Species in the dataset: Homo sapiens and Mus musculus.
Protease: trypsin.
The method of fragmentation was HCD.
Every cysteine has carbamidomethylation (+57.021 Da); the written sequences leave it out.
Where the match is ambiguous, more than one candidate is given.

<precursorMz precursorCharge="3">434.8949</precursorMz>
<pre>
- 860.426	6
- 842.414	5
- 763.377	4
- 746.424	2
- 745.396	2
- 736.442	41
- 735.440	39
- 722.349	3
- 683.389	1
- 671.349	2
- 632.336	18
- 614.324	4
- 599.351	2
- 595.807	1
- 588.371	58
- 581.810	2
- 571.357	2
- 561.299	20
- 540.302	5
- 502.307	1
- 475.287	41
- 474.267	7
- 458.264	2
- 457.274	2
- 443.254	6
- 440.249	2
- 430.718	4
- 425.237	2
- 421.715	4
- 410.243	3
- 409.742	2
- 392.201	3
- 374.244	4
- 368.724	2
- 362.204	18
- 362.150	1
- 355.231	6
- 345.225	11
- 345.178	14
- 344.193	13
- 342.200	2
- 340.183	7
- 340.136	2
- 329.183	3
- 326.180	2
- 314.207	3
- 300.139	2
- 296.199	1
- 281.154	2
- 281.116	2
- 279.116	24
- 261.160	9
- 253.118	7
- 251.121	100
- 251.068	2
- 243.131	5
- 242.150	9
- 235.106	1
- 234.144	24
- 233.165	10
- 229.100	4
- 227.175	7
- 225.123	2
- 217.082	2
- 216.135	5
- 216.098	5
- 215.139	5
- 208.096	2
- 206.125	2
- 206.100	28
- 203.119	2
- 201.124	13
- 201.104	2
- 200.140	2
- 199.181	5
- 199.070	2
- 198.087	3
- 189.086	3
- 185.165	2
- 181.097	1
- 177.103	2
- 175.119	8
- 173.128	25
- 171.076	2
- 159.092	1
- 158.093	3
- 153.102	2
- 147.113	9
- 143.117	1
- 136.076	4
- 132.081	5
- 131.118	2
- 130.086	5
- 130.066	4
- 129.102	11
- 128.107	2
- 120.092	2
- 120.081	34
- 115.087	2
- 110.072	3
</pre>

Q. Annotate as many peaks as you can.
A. 175.119 = y1 | 345.225 = y3 | 474.267 = y4 | 561.299 = y5 | 281.154 = y5++ | 632.336 = y6 | 763.377 = y7 | 860.426 = y8 | 430.718 = y8++ | 201.124 = b2 | 314.207 = b3 | 443.254 = b4 | 540.302 = b5 | 671.349 = b6 | 158.093 = y1-NH3 | 614.324 = y6-H2O | 842.414 = y8-H2O | 421.715 = y8-H2O++ | 296.199 = b3-H2O | 425.237 = b4-H2O | 173.128 = a2

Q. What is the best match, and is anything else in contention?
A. {"TVIEPMASEGLR": "very high"}
Further peaks fit a co-eluting peptide: MFILQSK, charge 2, m/z 433.74; its peaks: 147.113 = y1 | 234.144 = y2 | 279.116 = b2 | 362.204 = y3 | 392.201 = b3 | 475.287 = y4 | 588.371 = y5 | 735.440 = y6